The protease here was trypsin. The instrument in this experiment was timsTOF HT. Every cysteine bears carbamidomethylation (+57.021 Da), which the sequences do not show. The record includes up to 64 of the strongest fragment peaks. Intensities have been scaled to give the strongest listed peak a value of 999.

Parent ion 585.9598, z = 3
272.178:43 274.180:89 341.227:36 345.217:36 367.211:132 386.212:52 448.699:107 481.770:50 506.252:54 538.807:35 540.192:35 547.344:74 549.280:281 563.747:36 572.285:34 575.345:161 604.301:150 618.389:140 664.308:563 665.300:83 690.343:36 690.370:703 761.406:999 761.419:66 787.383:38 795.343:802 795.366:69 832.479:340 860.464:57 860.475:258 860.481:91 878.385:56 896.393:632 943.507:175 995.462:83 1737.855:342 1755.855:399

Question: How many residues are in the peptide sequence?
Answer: A total of 15 residues.

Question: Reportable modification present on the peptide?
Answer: No, there is none to report.

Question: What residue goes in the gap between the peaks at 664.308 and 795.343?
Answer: Taking the difference yields 131.035, in agreement with methionine (M), residue mass 131.040.

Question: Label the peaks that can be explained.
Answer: 386.212 is y3 +NPR; 549.280 is y4 +Y; 664.308 is y5 +D; 795.343 is y6 +M; 896.393 is y7 +T; 448.699 is y7++; 995.462 is y8 +V; 341.227 is b3 +ALR; 575.345 is b5 +PH; 690.370 is b6 +D; 761.406 is b7 +A; 860.475 is b8 +V; 604.301 is b11++ +TMD; 878.385 is y7-H2O; 943.507 is b9-H2O; 547.344 is a5; 832.479 is a8; 1755.855 is p

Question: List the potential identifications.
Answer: ALRPHDAVTMDYNPR
How sure: 0.99

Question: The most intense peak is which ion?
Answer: Assignment for m/z 761.406: b7, i.e. the first 7 residues (ALRPHDA), charge 1+.

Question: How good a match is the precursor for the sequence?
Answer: From the calculated m/z, 585.9580, an error of +3.0 ppm follows.